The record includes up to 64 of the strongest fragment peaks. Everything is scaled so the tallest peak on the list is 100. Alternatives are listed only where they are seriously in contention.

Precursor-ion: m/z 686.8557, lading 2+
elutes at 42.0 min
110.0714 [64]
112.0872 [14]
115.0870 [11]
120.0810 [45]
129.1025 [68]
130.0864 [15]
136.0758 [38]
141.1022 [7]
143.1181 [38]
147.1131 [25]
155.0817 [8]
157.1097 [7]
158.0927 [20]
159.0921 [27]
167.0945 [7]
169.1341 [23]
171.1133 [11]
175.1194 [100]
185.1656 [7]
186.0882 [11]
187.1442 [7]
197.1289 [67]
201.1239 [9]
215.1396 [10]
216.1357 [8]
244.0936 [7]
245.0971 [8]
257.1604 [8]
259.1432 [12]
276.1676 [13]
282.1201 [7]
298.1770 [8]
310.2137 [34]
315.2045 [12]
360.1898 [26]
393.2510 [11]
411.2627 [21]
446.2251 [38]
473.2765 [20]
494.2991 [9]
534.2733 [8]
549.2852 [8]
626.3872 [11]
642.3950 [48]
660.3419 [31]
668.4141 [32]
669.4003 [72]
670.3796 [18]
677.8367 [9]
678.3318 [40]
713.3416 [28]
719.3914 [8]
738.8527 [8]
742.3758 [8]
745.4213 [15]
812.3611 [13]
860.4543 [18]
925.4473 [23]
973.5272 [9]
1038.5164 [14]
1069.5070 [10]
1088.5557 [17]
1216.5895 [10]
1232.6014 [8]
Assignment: GAGVDIDAGTELVR (probable)
PTMs: none
Molecular formula: C57H97N17O22
Precursor mass error: -1.9 ppm
Matched intensity: 19%
Backbone bonds with an ion: 6 of 13
Neutral mass: 1371.697 Da
Ion assignments:
110.0714 [64] <?>
112.0872 [14] <Imm-R-NH3>
115.0870 [11] <?>
120.0810 [45] <?>
129.1025 [68] <?>
130.0864 [15] <?>
136.0758 [38] <?>
141.1022 [7] <?>
143.1181 [38] <?>
147.1131 [25] <?>
155.0817 [8] <?>
157.1097 [7] <y1-H2O>
158.0927 [20] <a3>
159.0921 [27] <?>
167.0945 [7] <?>
169.1341 [23] <?>
171.1133 [11] <?>
175.1194 [100] <y1>
185.1656 [7] <?>
186.0882 [11] <b3>
187.1442 [7] <?>
197.1289 [67] <?>
201.1239 [9] <?>
215.1396 [10] <?>
216.1357 [8] <?>
244.0936 [7] <?>
245.0971 [8] <?>
257.1604 [8] <y2-NH3>
259.1432 [12] <?>
276.1676 [13] <?>
282.1201 [7] <?>
298.1770 [8] <?>
310.2137 [34] <?>
315.2045 [12] <?>
360.1898 [26] <?>
393.2510 [11] <?>
411.2627 [21] <?>
446.2251 [38] <?>
473.2765 [20] <?>
494.2991 [9] <?>
534.2733 [8] <?>
549.2852 [8] <?>
626.3872 [11] <?>
642.3950 [48] <?>
660.3419 [31] <?>
668.4141 [32] <?>
669.4003 [72] <?>
670.3796 [18] <?>
677.8367 [9] <?>
678.3318 [40] <p-NH3^2+>
713.3416 [28] <?>
719.3914 [8] <?>
738.8527 [8] <?>
742.3758 [8] <?>
745.4213 [15] <y7>
812.3611 [13] <?>
860.4543 [18] <y8>
925.4473 [23] <?>
973.5272 [9] <y9>
1038.5164 [14] <?>
1069.5070 [10] <?>
1088.5557 [17] <y10>
1216.5895 [10] <?>
1232.6014 [8] <?>

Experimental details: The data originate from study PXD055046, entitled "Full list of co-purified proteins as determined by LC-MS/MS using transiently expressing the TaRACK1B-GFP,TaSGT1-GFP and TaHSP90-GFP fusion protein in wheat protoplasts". The biological material was derived from Triticum aestivum. Sample details: material: protoplasts; genotype: transient expression of TaSGT1-GFP; treatment: bait TaSGT1-GFP; time: 16 h after transfection; extract: immunoprecipitation eluate. Proteins were proteolysed with trypsin. Fragmentation was carried out by HCD.